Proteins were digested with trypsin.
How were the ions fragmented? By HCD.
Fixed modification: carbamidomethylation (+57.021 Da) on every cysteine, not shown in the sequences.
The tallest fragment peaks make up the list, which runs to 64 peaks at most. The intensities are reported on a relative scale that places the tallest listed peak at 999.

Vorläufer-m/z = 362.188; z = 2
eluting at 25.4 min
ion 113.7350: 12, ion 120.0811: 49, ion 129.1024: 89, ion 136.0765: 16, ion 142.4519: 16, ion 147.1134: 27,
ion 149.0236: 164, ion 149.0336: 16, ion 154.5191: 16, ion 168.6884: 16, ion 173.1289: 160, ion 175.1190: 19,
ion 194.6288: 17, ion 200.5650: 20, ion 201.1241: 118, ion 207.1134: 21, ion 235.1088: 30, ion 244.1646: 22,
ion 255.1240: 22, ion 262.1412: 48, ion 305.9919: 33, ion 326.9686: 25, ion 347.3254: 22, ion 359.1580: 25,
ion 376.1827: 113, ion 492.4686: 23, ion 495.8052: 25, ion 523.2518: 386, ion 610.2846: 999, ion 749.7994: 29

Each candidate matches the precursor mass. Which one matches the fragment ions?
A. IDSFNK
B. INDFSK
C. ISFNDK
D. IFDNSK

C = ISFNDK.

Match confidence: 99%
Fragment assignments: 120.08 imm(F) | 129.10 y1-H2O | 147.11 y1 | 173.13 a2 | 201.12 b2 | 207.11 internal-SF-CO | 235.11 internal-SF | 262.14 y2 | 359.16 y3-NH3 | 376.18 y3 | 523.25 y4 | 610.28 y5